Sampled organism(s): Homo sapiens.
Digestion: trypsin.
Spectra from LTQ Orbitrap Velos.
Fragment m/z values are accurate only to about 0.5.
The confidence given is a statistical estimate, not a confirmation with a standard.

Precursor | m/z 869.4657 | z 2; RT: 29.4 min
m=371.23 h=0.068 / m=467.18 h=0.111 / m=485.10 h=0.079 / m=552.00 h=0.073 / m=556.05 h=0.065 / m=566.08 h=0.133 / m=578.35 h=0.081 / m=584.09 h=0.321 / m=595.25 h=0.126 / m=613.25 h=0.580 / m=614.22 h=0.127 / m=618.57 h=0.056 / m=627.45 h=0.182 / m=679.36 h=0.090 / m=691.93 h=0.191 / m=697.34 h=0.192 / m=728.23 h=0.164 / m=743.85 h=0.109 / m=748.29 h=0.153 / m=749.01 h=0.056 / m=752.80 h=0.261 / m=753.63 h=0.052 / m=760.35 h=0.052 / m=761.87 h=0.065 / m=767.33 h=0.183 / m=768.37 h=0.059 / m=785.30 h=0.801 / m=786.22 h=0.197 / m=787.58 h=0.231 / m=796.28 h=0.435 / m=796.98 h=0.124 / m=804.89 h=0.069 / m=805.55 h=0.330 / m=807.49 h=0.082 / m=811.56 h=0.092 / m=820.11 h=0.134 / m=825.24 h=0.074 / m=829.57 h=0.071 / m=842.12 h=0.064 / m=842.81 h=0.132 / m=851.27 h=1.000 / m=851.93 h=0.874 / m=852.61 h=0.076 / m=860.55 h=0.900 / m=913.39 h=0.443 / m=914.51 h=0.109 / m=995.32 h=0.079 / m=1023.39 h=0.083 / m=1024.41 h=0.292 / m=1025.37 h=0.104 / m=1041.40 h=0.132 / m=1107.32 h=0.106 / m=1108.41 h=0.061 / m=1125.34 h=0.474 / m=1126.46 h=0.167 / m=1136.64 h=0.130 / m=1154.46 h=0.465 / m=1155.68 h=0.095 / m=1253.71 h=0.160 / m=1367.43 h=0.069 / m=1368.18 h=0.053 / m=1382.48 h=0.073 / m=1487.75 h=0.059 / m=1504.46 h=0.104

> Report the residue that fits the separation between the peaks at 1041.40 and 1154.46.
The observed gap, 113.06, agrees with the residue mass of leucine or isoleucine (L/I), 113.08.

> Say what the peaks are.
371.23 -> y3, 467.18 -> b4-H2O, 485.10 -> b4, 584.09 -> b5, 595.25 -> y6-H2O, 613.25 -> y6, 614.22 -> y6 isotope, 627.45 -> y12++, 679.36 -> b6-H2O, 691.93 -> y13++, 697.34 -> b6, 728.23 -> y7, 748.29 -> y14++, 752.80 -> b14++, 767.33 -> y8-H2O, 768.37 -> y8-H2O isotope, 785.30 -> y8, 786.22 -> y8 isotope, 804.89 -> y15++, 807.49 -> b7-H2O, 860.55 -> prec-H2O++, 913.39 -> y9, 914.51 -> y9 isotope, 1023.39 -> y10-H2O, 1024.41 -> y10-NH3, 1025.37 -> y10-NH3 isotope, 1041.40 -> y10, 1154.46 -> y11, 1253.71 -> y12, 1487.75 -> b14-NH3

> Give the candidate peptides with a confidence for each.
EIIEVLQKGDGNAHSK, confident

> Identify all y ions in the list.
y3, y6, y7, y8, y9, y10, y11, y12, y13, y14 and y15.

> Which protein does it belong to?
Pumilio homolog 3 (PUM3, Q15397), residues 457 to 472.

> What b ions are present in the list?
b4, b5, b6 and b14.